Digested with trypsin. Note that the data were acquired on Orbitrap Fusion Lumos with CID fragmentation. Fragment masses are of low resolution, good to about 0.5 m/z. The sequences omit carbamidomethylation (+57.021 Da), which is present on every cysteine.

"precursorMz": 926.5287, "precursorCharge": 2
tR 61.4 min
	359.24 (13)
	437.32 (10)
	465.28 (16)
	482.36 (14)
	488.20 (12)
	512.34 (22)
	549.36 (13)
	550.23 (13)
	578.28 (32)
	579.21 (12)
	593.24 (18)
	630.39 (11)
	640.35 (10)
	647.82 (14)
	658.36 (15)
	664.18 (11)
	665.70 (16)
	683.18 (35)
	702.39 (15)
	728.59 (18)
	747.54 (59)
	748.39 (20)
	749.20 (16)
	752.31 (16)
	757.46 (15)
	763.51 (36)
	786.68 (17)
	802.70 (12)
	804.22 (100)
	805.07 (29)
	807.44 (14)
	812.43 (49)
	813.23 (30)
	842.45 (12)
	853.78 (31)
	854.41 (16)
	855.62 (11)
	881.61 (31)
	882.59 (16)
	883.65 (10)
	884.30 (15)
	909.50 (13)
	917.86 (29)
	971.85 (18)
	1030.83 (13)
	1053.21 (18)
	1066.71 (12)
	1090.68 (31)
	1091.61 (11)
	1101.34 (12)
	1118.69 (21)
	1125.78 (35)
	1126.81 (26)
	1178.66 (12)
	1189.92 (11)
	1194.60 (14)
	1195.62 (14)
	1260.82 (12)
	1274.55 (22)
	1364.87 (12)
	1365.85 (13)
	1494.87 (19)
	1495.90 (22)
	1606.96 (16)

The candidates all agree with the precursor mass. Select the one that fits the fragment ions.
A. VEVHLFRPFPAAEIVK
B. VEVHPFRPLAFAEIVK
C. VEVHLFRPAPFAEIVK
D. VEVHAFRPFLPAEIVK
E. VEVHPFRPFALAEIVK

A, i.e. VEVHLFRPFPAAEIVK.

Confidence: secure
Explained peaks:
- 359.24: y3
- 488.20: y4
- 630.39: y6
- 971.85: y9
- 812.43: y14 2+
- 465.28: b4
- 578.28: b5
- 881.61: b7
- 1125.78: b9
- 1364.87: b12
- 683.18: b12 2+
- 747.54: b13 2+
- 1606.96: b14
- 804.22: b14 2+
- 853.78: b15 2+
- 437.32: a4
- 917.86: precursor-H2O 2+
- 579.21: b5 13C
- 882.59: b7 13C
- 1126.81: b9 13C